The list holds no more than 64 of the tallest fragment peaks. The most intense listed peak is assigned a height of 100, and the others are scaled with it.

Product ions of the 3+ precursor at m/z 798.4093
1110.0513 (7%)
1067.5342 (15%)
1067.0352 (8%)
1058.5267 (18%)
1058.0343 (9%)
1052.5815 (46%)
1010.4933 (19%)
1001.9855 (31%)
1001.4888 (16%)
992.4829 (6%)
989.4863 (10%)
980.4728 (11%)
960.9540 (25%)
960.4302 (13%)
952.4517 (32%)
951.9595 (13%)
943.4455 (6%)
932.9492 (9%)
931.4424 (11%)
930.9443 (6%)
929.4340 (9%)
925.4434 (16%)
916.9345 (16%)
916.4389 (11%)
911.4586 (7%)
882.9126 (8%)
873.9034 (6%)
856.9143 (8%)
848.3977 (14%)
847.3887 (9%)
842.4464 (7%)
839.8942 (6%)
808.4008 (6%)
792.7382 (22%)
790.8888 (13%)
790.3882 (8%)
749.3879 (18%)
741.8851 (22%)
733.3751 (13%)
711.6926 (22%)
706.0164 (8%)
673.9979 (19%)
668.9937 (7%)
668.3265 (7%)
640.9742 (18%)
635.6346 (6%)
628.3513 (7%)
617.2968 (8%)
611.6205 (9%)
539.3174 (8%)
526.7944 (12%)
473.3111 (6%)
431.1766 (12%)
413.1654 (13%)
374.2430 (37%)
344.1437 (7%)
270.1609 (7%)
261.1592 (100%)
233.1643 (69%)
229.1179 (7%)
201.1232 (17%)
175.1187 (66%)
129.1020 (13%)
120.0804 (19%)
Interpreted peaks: imm F = 120.0804, y(1) = 175.1187, internal-SL = 201.1232, a(2) = 233.1643, b(2) = 261.1592, y(4) 2+ = 270.1609, b(3) = 374.2430, b(4) = 473.3111, y(4) = 539.3174, y(17) 3+ = 673.9979, y(18) 3+ = 711.6926, y(12)-NH3 2+ = 733.3751, y(12) 2+ = 741.8851, y(19) 3+ = 749.3879, y(13)-H2O 2+ = 790.3882, y(13)-NH3 2+ = 790.8888, parent-NH3 3+ = 792.7382, y(14)-NH3 2+ = 848.3977, y(14) 2+ = 856.9143, b(8) = 911.4586, y(15)-H2O 2+ = 916.4389, y(15)-NH3 2+ = 916.9345, y(15) 2+ = 925.4434, y(16)-H2O 2+ = 951.9595, y(16)-NH3 2+ = 952.4517, y(16) 2+ = 960.9540, y(17)-H2O 2+ = 1001.4888, y(17)-NH3 2+ = 1001.9855, y(17) 2+ = 1010.4933, y(18)-H2O 2+ = 1058.0343, y(18)-NH3 2+ = 1058.5267, y(18) 2+ = 1067.0352, y(18) 2+ iso1 = 1067.5342, b(19) 2+ = 1110.0513
Sequences that fit:
- FLIVAHDDGRWSLQSEAHRR: good
Chemical formula: C105H161N35O30 | Monoisotopic mass: 2392.2149 Da | Error: -3.7 ppm | Share of listed intensity explained: 71% | Protein match: Fascin (FSCN1, Q16658) | Protein's organism: Homo sapiens | Order not shown by the fragments: G9-E16, A17-R19

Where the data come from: This sample is of Homo sapiens origin. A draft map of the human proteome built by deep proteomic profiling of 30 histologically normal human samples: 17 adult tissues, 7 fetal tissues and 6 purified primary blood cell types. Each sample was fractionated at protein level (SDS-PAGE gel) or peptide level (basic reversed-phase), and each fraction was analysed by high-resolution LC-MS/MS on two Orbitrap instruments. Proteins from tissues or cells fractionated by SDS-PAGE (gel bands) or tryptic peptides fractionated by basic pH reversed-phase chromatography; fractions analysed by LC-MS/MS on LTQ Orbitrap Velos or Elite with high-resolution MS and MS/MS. Sample conditions: clinical group: histologically normal; time: fetal; material: testis; extract: basic reversed-phase peptide fractionation; method: basic reversed-phase fractionation, LTQ Orbitrap Elite; fraction: 02. The proteins were cleaved with trypsin. Precursors were fragmented using HCD.